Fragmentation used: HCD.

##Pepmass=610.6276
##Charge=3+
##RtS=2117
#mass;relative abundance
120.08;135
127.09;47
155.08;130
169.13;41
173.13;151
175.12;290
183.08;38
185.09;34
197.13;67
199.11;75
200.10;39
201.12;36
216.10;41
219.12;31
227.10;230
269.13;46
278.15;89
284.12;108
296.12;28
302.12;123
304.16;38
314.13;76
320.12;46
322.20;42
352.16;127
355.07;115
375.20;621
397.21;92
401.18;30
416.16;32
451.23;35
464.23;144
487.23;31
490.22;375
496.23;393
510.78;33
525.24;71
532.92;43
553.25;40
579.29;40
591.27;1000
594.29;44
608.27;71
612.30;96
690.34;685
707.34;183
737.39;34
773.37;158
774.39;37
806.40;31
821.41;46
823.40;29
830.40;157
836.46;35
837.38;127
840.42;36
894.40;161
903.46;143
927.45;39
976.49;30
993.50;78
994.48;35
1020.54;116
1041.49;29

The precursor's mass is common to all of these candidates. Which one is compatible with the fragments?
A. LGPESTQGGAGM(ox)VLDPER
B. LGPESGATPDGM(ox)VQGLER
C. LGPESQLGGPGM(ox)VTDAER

The answer is C, LGPESQLGGPGM(ox)VTDAER.

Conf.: 0.99
Peaks accounted for: 175.12 y1 | 304.16 y2 | 375.20 y3 | 490.22 y4 | 591.27 y5 | 690.34 y6 | 837.38 y7 | 894.40 y8 | 496.23 y9++ | 553.25 y11++ | 397.21 b4 | 612.30 b6 | 993.50 b11 | 830.40 y8-CH4SO | 927.45 y9-CH4SO | 464.23 y9-CH4SO++ | 487.23 y9-H2O++ | 1041.49 y11-CH4SO | 594.29 b6-H2O | 821.41 b9-H2O | 127.09 int GP-CO | 155.08 int GP | 173.13 int VT-CO | 199.11 int PE-CO | 201.12 int VT | 216.10 int SQ | 227.10 int PE | 269.13 int GGPG | 284.12 int GPE | 296.12 int PES-H2O | 302.12 int PGM(ox) | 314.13 int PES | 401.18 int PGM(ox)V